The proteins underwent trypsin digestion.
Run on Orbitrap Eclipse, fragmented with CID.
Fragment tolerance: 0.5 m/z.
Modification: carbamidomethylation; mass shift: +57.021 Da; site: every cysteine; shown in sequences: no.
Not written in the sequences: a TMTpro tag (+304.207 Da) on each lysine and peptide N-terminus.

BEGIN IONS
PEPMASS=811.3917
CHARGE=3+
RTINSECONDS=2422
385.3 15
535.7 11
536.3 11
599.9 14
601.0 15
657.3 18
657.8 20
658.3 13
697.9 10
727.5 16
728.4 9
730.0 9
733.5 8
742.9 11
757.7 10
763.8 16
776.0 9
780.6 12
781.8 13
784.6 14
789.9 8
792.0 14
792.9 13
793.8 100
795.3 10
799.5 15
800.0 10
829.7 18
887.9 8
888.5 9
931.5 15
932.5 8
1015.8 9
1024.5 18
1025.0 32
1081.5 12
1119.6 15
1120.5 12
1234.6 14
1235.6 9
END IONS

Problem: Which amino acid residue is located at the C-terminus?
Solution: R = arginine.

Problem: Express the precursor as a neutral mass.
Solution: The neutral mass is 2431.153 Da, from (m/z − 1.00728) × 3.

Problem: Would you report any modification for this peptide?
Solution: None to report.

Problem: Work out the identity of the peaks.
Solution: y3 = 385.3, y9 = 931.5, y11 = 1119.6, y12 = 1234.6, y15 2+ = 781.8, b4 = 727.5, b5 = 784.6, b8 2+ = 535.7, b9 2+ = 599.9, b10 2+ = 657.3, b15 2+ = 887.9, b18 2+ = 1024.5, b4 M+1 = 728.4, y9 M+1 = 932.5, y11 M+1 = 1120.5, y12 M+1 = 1235.6

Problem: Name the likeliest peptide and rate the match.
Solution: STPHGSAQQDSTSGESADLPR, 0.99

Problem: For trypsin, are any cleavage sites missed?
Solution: None present.

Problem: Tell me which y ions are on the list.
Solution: y3, y9, y11, y12 and y15.

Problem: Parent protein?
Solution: Transcriptional regulator, PadR family (KY5_4043, A0A291QBH8), residues 192 to 212.